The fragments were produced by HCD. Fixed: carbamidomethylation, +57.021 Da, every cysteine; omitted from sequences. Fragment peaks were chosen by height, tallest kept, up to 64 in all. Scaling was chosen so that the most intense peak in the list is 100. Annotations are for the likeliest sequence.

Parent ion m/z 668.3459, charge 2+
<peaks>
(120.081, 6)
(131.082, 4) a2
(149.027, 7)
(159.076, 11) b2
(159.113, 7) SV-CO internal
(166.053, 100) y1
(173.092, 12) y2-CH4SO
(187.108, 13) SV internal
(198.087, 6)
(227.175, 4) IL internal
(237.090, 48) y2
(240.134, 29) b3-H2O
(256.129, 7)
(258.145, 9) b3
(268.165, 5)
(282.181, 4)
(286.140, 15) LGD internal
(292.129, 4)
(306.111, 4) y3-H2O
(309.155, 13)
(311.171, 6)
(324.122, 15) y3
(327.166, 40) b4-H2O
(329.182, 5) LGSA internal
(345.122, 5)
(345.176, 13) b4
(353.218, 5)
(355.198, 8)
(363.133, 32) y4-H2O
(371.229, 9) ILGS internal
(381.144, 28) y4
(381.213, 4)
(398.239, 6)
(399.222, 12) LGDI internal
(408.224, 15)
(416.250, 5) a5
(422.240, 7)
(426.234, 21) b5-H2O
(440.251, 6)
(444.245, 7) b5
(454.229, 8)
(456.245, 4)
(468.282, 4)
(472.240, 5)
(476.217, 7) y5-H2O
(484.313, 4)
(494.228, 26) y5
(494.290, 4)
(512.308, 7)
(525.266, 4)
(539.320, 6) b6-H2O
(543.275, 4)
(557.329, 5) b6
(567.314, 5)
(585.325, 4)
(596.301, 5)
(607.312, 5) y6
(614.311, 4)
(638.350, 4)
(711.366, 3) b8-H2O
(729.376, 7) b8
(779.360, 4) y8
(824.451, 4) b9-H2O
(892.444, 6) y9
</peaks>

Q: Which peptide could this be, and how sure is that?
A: ASVSVLGDILGSAM(+15.99)
Chance of being right: 99%
Lower-ranked matches: none

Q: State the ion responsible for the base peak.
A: The identity of the m/z 166.053 peak is y1: the last residue (M), charge 1+.

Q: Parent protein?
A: Alpha-2-macroglobulin (A2M, P01023), residues 946 to 959.